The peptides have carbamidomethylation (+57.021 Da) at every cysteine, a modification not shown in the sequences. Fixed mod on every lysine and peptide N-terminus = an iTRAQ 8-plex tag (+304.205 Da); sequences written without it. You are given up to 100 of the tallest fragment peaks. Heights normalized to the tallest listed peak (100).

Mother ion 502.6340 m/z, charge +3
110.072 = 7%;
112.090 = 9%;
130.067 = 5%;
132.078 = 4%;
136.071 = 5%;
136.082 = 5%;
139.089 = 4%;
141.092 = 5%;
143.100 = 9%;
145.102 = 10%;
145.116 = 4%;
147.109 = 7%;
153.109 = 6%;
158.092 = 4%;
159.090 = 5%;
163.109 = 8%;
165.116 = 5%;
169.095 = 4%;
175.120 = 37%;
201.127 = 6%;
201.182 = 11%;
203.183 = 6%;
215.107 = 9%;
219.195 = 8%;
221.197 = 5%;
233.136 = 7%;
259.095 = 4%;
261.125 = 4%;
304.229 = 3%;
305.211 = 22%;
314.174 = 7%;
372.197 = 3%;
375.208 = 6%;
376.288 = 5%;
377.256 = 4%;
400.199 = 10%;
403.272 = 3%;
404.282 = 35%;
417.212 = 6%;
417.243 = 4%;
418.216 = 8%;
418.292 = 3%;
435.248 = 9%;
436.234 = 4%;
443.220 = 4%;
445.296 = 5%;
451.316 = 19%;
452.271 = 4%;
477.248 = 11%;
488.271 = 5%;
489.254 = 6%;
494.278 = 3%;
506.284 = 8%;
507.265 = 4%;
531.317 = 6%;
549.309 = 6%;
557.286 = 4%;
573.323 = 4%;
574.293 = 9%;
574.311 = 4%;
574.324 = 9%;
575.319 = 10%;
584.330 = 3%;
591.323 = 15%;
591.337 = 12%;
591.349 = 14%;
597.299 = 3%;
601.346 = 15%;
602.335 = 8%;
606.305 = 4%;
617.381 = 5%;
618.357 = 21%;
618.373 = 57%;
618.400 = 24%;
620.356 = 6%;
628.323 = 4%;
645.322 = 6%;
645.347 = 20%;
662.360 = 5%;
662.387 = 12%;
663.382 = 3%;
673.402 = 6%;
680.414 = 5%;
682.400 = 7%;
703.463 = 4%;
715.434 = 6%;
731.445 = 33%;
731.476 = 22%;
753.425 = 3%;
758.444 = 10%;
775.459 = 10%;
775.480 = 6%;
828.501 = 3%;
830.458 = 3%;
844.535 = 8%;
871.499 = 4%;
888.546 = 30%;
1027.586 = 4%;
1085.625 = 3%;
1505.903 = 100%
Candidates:
- VVDLLAPYRR (prob. 70%)
- VVDILAPYRR (prob. 30%)
The sequence fits with Ile and with Leu.
Observed mass: 1504.880 Da
Marked peaks (top candidate): 158.092 = y1-NH3 | 175.120 = y1 | 305.211 = cleaved tag | 376.288 = a1 | 404.282 = b1 | 477.248 = y3-NH3 | 494.278 = y3 | 573.323 = y4-H2O | 574.311 = y4-NH3 | 591.337 = y4 | 618.373 = b3 | 645.347 = y5-NH3 | 662.360 = y5 | 758.444 = y6-NH3 | 775.459 = y6 | 844.535 = b5 | 871.499 = y7-NH3 | 888.546 = y7 | 1085.625 = y9-NH3 | 1505.903 = parent

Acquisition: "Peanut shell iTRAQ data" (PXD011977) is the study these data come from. This sample is of Arachis hypogaea origin. Digestion: trypsin. Instrument for these spectra: TripleTOF 5600.